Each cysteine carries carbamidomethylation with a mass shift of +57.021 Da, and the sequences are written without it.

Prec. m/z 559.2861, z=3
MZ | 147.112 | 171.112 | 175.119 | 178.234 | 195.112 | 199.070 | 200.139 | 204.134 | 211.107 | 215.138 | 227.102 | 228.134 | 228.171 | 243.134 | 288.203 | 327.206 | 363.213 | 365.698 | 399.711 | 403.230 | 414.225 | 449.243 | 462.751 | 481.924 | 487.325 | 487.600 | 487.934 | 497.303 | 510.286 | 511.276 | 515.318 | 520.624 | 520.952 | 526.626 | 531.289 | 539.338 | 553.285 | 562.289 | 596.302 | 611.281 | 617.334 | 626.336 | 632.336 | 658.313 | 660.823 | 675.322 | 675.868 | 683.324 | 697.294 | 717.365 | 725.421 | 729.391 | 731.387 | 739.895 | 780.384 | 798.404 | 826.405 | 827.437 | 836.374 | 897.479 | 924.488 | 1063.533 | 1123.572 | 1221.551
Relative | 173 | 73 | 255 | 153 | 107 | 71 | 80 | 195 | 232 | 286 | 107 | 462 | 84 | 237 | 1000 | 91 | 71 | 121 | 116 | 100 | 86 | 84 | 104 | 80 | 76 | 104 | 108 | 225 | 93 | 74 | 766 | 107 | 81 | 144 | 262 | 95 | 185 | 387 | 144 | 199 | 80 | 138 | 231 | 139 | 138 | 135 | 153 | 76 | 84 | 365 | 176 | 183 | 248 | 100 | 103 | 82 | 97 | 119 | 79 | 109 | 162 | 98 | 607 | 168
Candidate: VQVKPEVS[Phospho]PTQDIR
Posterior probability: 0.99
Elemental formula: C69H119N20O26P; Calculated monoisotopic mass: 1674.8342 Da; Error: +1.4 ppm; Intensity explained: 51%; Order taken from the database: V1-Q2, P5-S8
Identified fragments:
y1 175.119
a2 200.139
b2-NH3 211.107
int(PE) 227.102
b2 228.134
int(VK) 228.171
y2 288.203
b3 327.206
y7-H3PO4++ 399.711
y3 403.230
y8-H3PO4++ 449.243
parent-H3PO4+++ 526.626
y4 531.289
parent-H2O+++ 553.285
y10-H3PO4++ 562.289
y10++ 611.281
y11-H3PO4++ 626.336
y5 632.336
y11++ 675.322
y12-H3PO4++ 675.868
y6 729.391
y13-H3PO4++ 739.895
y13-NH3++ 780.384
y7-H3PO4 798.404
y8-H3PO4 897.479
y10-H3PO4 1123.572
y10 1221.551

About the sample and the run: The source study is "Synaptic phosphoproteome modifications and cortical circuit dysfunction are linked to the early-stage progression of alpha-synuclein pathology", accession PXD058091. Species: Mus musculus. Recorded for this sample: strain: C57; material: sensorimotor cortex homogenate; treatment: alpha-synuclein preformed fibrils; time: 3 months post-injection; extract: phosphopeptide enrichment (PolyMAC). Proteolytic enzyme: trypsin. The instrument in this experiment was Orbitrap Fusion Lumos; ions were fragmented by HCD.